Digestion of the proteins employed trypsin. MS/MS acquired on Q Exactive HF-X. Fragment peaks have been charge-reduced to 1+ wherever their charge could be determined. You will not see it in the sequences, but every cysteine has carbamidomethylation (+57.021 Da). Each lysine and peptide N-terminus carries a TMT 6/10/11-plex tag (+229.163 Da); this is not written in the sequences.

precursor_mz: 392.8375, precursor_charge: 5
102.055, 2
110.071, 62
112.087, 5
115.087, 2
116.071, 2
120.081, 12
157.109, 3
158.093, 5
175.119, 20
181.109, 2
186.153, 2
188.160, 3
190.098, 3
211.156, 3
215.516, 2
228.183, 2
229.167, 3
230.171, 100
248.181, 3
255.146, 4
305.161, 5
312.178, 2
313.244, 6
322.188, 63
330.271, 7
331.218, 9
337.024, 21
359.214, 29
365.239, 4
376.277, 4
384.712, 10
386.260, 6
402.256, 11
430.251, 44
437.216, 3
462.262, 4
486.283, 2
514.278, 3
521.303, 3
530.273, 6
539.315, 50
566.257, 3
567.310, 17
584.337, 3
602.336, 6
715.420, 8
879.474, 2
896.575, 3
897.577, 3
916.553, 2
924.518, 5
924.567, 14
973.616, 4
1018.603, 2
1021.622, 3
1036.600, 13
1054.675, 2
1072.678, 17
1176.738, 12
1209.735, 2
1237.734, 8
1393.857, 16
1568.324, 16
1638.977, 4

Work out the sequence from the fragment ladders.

The precursor sits at m/z 392.8375 with charge 5+, so the neutral mass is 1959.151 Da.

y series read C-terminus first; origin at water plus a proton (19.018):
y1 175.119: +156.101 = R
y2 322.188: +147.069 = F
y3 437.216: +115.028 = D
y4 566.257: +129.041 = E
y6 1036.600: +470.343 = a gap (could be K(+229.16) + L/I, in either order)
y7 1393.857: +357.257 = K(+229.16)
Intact peptide (MH+) less the final y ion: 566.30 = a stretch of undetermined residues

b ladder (N-terminus first), start = proton (1.007):
b1 359.214: +358.207 = E with the terminal +229.16
b2 430.251: +71.037 = A
b3 567.310: +137.059 = H
b4 924.567: +357.257 = K(+229.16)
b? 1638.977: +714.410 = a stretch of undetermined residues
From: last b ion; to: whole peptide (MH+ - H2O); difference: 303.17 = a gap (could be F + R, in either order)

What the steps support is EAHK<470.343>EDFR; they leave the rest open.

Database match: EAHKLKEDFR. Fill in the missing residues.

LK(tmt) accounts for the 470.343 gap (calc. 470.342).
Its calculated mass is 1959.151 Da, and the precursor gives 1959.151.

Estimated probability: 99%
Identified fragments:
mz,ion
102.055,immonium E
110.071,immonium H
112.087,immonium R-NH3
120.081,immonium F
157.109,y1-H2O
158.093,y1-NH3
175.119,y1
230.171,intact tag
305.161,y2-NH3
322.188,y2
331.218,a1
359.214,b1
402.256,a2
430.251,b2
437.216,y3
462.262,y5^2
539.315,a3
566.257,y4
567.310,b3
602.336,internal-KED
715.420,internal-LKED
896.575,a4
924.567,b4
1036.600,y6
1393.857,y7
1638.977,b8